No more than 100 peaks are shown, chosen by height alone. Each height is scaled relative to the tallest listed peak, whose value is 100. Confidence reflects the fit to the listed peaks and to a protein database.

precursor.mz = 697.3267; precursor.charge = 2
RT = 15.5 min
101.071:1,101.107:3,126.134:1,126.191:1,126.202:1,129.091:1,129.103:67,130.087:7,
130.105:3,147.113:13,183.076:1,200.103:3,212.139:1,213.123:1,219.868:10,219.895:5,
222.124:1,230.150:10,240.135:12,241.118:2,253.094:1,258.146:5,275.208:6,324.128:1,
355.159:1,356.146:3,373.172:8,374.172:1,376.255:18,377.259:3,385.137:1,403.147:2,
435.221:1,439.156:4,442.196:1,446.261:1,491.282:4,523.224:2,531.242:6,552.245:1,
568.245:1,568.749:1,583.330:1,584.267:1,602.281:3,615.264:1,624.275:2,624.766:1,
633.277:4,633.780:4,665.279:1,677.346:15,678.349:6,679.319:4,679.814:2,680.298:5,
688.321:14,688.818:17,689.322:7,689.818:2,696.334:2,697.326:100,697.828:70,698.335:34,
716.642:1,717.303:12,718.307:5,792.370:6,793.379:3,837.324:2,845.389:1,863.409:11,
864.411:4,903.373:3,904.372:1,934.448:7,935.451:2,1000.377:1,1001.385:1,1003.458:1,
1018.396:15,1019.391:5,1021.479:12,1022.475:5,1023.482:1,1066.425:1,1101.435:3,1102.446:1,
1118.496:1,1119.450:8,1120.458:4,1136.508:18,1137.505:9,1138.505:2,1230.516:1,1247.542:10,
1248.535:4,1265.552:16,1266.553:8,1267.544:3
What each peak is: 147.11 = y1 +K; 275.21 = y2 +K; 376.26 = y3 +T; 491.28 = y4 +D; 677.35 = y6 +GE; 792.37 = y7 +D; 863.41 = y8 +A; 934.45 = y9 +A; 1021.48 = y10 +S; 1136.51 = y11 +D; 1265.55 = y12 +E; 633.28 = y12^2+; 258.15 = b2 +KE; 373.17 = b3 +D; 531.24 = b5 +SA; 602.28 = b6 +A; 717.30 = b7 +D; 903.37 = b9 +GE; 1018.40 = b10 +D; 1119.45 = b11 +T; 1247.54 = b12 +K; 624.28 = b12^2+; 129.10 = y1-H2O; 130.09 = y1-NH3; 1003.46 = y10-H2O; 1118.50 = y11-H2O; 624.77 = y12-NH3^2+; 240.14 = b2-H2O; 241.12 = b2-NH3; 355.16 = b3-H2O; 356.15 = b3-NH3; 442.20 = b4-H2O; 584.27 = b6-H2O; 1000.38 = b10-H2O; 1101.44 = b11-H2O; 1230.52 = b12-NH3; 615.26 = b12-H2O^2+; 101.11 = a1; 230.15 = a2; 688.32 = prec-H2O^2+; 688.82 = prec-NH3^2+; 697.33 = prec^2+; 403.15 = EDSA internal; 130.11 = y1-H2O isotope; 374.17 = b3 isotope; 377.26 = y3 isotope; 633.78 = y12^2+ isotope; 678.35 = y6 isotope; 689.32 = prec-NH3^2+ isotope; 689.82 = prec-NH3^2+ 2nd isotope; 697.83 = prec^2+ isotope; 698.34 = prec^2+ 2nd isotope; 718.31 = b7 isotope; 793.38 = y7 isotope; 864.41 = y8 isotope; 904.37 = b9 isotope; 935.45 = y9 isotope; 1001.39 = b10-H2O isotope; 1019.39 = b10 isotope; 1022.48 = y10 isotope; 1023.48 = y10 2nd isotope; 1102.45 = b11-H2O isotope; 1120.46 = b11 isotope; 1137.51 = y11 isotope; 1138.51 = y11 2nd isotope; 1248.54 = b12 isotope; 1266.55 = y12 isotope
Best match: KEDSAADGEDTKK (0.99)
Mods: none; Precursor mass error: +1.4 ppm; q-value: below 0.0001

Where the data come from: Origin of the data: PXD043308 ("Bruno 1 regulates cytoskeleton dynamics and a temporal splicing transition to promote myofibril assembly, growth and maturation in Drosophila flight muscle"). The sample under study is from Drosophila melanogaster. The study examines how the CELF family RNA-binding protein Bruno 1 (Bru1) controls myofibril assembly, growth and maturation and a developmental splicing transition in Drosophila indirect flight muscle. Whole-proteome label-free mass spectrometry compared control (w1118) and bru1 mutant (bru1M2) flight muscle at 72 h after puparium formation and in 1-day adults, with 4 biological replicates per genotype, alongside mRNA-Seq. Experimental condition: material: flight muscle. Proteolytic enzyme: trypsin. How were the spectra acquired? On Q Exactive HF, using HCD.